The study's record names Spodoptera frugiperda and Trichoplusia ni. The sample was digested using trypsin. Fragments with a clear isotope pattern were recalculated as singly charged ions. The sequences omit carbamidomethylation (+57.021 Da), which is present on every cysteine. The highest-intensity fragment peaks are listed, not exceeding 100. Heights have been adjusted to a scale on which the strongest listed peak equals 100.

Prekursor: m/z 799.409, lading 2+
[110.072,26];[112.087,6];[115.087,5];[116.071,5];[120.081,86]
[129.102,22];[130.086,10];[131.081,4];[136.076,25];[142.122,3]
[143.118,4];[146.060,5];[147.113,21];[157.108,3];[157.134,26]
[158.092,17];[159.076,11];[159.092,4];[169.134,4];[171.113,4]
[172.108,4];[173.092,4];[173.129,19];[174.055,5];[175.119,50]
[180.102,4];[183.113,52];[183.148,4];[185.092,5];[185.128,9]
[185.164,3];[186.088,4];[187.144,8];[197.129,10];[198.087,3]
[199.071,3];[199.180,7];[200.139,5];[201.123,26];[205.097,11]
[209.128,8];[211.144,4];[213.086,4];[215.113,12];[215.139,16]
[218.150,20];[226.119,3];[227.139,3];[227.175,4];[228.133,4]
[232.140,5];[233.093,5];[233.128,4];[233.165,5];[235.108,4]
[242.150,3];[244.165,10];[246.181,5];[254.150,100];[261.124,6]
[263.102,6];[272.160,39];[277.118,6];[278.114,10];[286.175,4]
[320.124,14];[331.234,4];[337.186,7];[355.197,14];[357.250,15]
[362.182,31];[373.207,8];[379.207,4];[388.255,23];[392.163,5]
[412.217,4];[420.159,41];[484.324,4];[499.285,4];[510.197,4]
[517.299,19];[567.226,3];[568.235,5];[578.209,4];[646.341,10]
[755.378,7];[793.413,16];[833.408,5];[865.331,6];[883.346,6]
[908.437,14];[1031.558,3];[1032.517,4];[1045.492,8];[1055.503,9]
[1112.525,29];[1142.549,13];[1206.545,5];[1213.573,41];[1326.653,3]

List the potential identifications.
ISAITGFDFEEGIAK
Reliability: high, 99%

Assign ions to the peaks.
- F immonium, 120.081
- y1-H2O, 129.102
- y1-NH3, 130.086
- int(SA-CO), 131.081
- int(GI-CO), 143.118
- y1, 147.113
- int(AI-CO), 157.134
- int(SA), 159.076
- int(GI), 171.113
- a2, 173.129
- b2-H2O, 183.113
- int(AI), 185.128
- int(IT-CO), 187.144
- int(IT-H2O), 197.129
- y2-H2O, 200.139
- b2, 201.123
- int(GF), 205.097
- int(IT), 215.139
- y2, 218.150
- int(FD-CO), 235.108
- int(GIA), 242.150
- a3, 244.165
- b3-H2O, 254.150
- int(FD), 263.102
- b3, 272.160
- int(FE), 277.118
- int(AIT), 286.175
- int(GFD), 320.124
- y3, 331.234
- int(SAIT), 373.207
- y4, 388.255
- y5-H2O, 499.285
- y5, 517.299
- y6, 646.341
- y7, 793.413
- y8, 908.437
- y9, 1055.503
- y10, 1112.525
- y11, 1213.573
- y12, 1326.653

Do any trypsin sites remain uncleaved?
Zero.

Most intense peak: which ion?
The identity of the m/z 254.150 peak is b3-H2O: the first 3 residues (ISA), charge 1+ after loss of water.

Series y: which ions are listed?
y1, y2, y3, y4, y5, y6, y7, y8, y9, y10, y11 and y12.

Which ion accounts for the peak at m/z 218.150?
The peak at m/z 218.150 is y2: the last 2 residues (AK), charge 1+.